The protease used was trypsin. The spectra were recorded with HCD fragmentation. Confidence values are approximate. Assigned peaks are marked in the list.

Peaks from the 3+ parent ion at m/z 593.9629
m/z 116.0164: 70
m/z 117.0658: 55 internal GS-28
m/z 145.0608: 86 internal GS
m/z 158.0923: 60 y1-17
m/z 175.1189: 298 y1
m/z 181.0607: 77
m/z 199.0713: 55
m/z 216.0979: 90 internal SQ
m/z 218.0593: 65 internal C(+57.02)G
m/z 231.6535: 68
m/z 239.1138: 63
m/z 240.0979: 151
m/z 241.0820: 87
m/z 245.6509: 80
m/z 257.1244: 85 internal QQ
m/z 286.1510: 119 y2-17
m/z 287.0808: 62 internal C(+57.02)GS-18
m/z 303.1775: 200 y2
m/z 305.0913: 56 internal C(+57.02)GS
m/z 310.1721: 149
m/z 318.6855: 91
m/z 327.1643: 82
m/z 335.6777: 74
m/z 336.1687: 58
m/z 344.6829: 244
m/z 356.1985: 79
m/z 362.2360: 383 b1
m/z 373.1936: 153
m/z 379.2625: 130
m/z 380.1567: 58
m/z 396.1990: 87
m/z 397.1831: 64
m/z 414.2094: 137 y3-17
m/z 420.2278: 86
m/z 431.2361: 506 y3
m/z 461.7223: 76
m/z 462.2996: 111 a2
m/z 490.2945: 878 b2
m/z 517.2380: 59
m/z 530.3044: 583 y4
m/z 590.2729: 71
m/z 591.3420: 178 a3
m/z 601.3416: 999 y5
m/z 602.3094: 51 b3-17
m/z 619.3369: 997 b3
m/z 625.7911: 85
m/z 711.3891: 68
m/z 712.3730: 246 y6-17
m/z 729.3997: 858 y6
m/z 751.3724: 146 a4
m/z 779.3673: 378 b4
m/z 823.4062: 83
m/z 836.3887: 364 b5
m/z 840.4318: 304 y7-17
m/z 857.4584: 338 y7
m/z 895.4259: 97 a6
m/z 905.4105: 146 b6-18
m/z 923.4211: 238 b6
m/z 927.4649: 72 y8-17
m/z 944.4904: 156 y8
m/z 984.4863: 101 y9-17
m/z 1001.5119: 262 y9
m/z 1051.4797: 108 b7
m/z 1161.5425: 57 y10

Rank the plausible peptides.
(+304.21)-GQEC(+57.02)GSQQAVQQR (firm, 99%)

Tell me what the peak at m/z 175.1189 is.
m/z 175.1189 is identified as y1, representing the last residue (R), charge 1+.

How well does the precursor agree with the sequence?
That is an error of +0.8 ppm, since the calculated m/z is 593.9624.

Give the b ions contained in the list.
b1, b2, b3, b4, b5, b6 and b7.